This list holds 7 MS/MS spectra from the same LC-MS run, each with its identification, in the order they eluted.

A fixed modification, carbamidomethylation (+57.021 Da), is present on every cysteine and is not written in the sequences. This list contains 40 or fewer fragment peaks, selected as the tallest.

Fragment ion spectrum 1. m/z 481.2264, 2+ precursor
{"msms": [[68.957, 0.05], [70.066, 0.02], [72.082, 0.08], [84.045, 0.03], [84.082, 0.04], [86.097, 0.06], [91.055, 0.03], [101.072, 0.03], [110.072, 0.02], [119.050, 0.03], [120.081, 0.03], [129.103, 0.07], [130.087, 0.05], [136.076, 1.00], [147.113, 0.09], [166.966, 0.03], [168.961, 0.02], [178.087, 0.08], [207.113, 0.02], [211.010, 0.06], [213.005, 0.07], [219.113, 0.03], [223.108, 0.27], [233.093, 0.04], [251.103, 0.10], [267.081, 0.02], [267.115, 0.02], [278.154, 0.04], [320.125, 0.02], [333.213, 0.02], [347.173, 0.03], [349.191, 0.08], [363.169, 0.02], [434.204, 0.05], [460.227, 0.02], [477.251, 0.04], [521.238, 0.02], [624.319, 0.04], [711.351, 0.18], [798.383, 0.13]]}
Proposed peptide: YSSFQAMK [99%]
Peaks accounted for:
imm Y: 136.076
a2: 223.108
y6: 711.351
y7: 798.383
b2: 251.103
y1: 147.113
y3: 349.191
y1-H2O: 129.103
SFQA internal: 434.204
y1-NH3: 130.087
y5: 624.319
b2-H2O: 233.093
y2: 278.154
imm K-NH3: 84.082
y4: 477.251
imm F: 120.081
imm Q: 101.072
imm Q-NH3: 84.045
y6-H2O 2+: 347.173
y4-NH3: 460.227
SFQ internal: 363.169
b3-H2O: 320.125

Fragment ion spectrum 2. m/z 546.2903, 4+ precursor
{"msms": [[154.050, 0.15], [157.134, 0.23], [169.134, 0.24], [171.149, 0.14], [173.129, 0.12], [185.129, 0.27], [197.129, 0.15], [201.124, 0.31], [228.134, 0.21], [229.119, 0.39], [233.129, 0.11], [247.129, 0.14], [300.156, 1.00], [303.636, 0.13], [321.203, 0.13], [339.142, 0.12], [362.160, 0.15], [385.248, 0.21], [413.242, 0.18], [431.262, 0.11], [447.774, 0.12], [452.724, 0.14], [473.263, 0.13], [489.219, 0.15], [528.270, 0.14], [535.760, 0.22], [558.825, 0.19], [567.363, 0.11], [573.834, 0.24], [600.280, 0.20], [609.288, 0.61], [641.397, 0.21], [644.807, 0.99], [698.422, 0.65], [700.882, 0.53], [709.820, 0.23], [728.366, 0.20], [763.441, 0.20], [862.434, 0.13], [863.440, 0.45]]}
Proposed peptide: HRLTHGDSPSEAPVGPLGQVK [90%]
Peaks accounted for:
b12 2+: 644.807
y7: 698.422
b11 2+: 609.288
b10-H2O 2+: 535.760
y6: 641.397
b11-H2O 2+: 600.280
b8 2+: 452.724
y6 2+: 321.203
y9 2+: 447.774
y4: 431.262

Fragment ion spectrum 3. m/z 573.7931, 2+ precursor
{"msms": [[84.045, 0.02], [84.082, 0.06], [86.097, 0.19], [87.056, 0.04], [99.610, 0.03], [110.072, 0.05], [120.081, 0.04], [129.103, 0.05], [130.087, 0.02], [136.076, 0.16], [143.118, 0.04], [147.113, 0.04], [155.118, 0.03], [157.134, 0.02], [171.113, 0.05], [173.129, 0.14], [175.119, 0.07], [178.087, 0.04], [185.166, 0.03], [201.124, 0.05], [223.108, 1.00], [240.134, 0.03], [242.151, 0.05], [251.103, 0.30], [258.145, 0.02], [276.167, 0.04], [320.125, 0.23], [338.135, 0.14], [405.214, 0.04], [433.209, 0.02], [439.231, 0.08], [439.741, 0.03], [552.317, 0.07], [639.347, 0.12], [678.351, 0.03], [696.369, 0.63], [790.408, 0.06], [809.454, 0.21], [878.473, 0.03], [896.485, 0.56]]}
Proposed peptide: SYSLGSIYTR [99%]
Peaks accounted for:
a2: 223.108
y6: 696.369
y8: 896.485
b2: 251.103
b3-H2O: 320.125
y7: 809.454
imm L/I: 86.097
imm Y: 136.076
b3: 338.135
SL-CO internal: 173.129
y5: 639.347
y3: 439.231
y1: 175.119
y4: 552.317
SL internal: 201.124
LG internal: 171.113
LG-CO internal: 143.118
y2: 276.167
y8-H2O 2+: 439.741
y8-H2O: 878.473
SLG-H2O internal: 240.134
SLG internal: 258.145
b4-H2O: 433.209

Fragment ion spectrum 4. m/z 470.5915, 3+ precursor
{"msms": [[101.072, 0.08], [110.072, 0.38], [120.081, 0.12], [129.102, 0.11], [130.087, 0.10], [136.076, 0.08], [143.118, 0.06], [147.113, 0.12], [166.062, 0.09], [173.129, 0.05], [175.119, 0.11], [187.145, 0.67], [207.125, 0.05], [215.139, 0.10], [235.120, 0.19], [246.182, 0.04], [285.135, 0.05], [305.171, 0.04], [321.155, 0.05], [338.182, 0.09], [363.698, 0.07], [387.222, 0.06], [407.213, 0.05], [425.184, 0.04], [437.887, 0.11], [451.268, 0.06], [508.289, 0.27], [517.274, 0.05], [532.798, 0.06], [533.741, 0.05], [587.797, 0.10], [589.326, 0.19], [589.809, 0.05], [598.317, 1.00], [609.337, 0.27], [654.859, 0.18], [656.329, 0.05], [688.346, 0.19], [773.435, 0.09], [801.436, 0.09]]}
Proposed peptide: TLMREGITGLYR [99%]
Peaks accounted for:
y10 2+: 598.317
a2: 187.145
y5: 609.337
y4: 508.289
b6: 688.346
y11 2+: 654.859
y1: 175.119
b2: 215.139
y2: 338.182
b7: 801.436
a7: 773.435
imm Y: 136.076
y9 2+: 532.798
y3: 451.268
y10-NH3 2+: 589.809
y2-NH3: 321.155
y5 2+: 305.171

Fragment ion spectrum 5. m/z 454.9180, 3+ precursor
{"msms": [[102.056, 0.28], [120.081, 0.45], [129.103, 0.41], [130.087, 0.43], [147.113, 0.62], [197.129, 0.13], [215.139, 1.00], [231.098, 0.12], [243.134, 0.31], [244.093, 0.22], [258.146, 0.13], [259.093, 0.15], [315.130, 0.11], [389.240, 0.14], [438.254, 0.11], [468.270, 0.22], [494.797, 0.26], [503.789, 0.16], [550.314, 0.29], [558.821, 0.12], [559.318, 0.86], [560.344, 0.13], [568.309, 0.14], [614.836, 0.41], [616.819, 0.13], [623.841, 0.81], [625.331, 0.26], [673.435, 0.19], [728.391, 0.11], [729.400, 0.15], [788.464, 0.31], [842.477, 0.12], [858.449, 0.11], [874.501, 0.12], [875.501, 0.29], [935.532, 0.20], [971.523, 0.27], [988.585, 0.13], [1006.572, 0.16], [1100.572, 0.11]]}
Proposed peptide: INEAFDLLRSGK [99%]
Peaks accounted for:
y1: 147.113
imm F: 120.081
y1-NH3: 130.087
y1-H2O: 129.103
y7: 788.464
imm E: 102.056
y11 2+: 625.331
y8 2+: 468.270
y8: 935.532
y6: 673.435
y9 2+: 503.789
y9: 1006.572
y10 2+: 568.309
y11-NH3 2+: 616.819
NEA internal: 315.130

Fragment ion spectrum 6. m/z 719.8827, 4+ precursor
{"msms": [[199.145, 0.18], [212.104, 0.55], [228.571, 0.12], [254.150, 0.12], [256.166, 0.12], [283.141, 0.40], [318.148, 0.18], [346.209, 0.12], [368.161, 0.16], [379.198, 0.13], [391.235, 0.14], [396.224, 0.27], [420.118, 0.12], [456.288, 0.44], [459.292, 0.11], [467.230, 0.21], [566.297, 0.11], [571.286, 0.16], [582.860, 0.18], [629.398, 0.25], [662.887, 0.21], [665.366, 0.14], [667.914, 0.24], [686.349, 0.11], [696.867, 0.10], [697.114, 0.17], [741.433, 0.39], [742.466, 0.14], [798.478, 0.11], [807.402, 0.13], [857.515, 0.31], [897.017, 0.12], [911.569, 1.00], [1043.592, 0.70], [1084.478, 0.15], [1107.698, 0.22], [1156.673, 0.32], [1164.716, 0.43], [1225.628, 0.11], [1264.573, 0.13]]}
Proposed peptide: VVGYFVSGCDPTIM[+15.9949]GIGPVPAINGALKK [90%]
Peaks accounted for:
y9: 911.569
y9 2+: 456.288
y12: 1164.716
y15 2+: 741.433
PAIN internal: 396.224
y14 2+: 667.914
y11: 1107.698
VGYF internal: 467.230
IM[+15.9949]G internal: 318.148
b2: 199.145
y12 2+: 582.860
GYF internal: 368.161
b10: 1084.478
b6: 665.366
b12-H2O: 1264.573
b3: 256.166
y18 2+: 897.017
GPV internal: 254.150
SGCD internal: 420.118
b5: 566.297

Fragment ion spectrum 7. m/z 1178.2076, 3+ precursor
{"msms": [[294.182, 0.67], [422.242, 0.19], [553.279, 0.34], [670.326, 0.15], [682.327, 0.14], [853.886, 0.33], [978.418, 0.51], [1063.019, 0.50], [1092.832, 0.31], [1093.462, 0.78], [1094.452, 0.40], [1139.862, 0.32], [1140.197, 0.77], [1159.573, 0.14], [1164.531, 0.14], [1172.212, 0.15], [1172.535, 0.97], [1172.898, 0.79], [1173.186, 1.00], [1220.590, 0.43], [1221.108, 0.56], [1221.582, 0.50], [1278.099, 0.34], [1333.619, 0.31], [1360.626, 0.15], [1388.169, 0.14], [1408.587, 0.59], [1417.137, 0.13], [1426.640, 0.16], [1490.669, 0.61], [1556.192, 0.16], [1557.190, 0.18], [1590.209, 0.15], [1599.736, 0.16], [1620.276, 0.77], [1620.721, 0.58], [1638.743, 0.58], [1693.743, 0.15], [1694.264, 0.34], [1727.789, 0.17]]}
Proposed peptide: DALRDEYDDLSDLNAVQMESVREWEMQFK [90%]
Peaks accounted for:
precursor-NH3 3+: 1172.535
b9: 1093.462
y28 3+ 13C: 1140.197
y2: 294.182
b25 2+: 1490.669
b12: 1408.587
b8: 978.418
y17 2+: 1063.019
y20 2+: 1220.590
y4: 553.279
y21 2+: 1278.099
b15 2+: 853.886
y28 3+: 1139.862
y3: 422.242
y13: 1727.789
b26 2+: 1556.192
y12: 1599.736
y10 2+: 670.326
b28 2+: 1693.743
precursor-H2O 3+: 1172.212
y5: 682.327
y23 2+: 1417.137

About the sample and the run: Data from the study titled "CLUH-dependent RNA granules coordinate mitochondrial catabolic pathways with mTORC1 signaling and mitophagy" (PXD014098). Derived from Mus musculus. The sample: material: primary hepatocytes; genotype: liver-specific Cluh knockout. Protein digestion was performed with trypsin. Setup: Q Exactive, HCD.